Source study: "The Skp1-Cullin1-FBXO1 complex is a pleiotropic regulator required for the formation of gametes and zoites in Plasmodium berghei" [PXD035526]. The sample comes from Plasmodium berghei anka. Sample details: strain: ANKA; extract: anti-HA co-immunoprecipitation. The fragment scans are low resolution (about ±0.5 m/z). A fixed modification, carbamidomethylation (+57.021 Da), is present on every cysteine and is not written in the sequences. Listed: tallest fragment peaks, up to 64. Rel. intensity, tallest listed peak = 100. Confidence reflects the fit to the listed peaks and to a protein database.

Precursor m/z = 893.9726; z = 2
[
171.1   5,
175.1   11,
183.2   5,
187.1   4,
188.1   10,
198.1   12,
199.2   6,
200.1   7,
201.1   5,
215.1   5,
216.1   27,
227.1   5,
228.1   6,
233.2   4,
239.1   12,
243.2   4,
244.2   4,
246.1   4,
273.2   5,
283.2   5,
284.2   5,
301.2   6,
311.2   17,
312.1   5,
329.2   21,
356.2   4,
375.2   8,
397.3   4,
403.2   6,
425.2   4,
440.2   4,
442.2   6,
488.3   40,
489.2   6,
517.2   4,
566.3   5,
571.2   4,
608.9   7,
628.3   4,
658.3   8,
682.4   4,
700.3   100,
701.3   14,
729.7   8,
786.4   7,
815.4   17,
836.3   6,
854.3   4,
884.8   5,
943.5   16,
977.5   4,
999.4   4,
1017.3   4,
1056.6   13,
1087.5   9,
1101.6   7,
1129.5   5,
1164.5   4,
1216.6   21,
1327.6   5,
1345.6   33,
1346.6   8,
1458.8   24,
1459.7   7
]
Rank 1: NTIIECLKDPDISIR
Probability correct: 0.99
Other candidates: none
Theoretical neutral mass: 1785.9295 Da; Precursor error: +0.7 ppm; Measured neutral mass: 1785.931 Da
Labelled peaks: y1 at 175.1, y3 at 375.2, y4 at 488.3, y6 at 700.3, y7 at 815.4, y8 at 943.5, y9 at 1056.6, y10 at 1216.6, y10^2 at 608.9, y11 at 1345.6, y12 at 1458.8, y13^2 at 786.4, b2 at 216.1, b3 at 329.2, b4 at 442.2, b5 at 571.2, b9 at 1087.5, y6-18 at 682.4, y11-18 at 1327.6, b2-18 at 198.1, b3-18 at 311.2, b4-17 at 425.2, a2 at 188.1, a3 at 301.2, y4+i at 489.2, y6+i at 701.3, y11+i at 1346.6, y12+i at 1459.7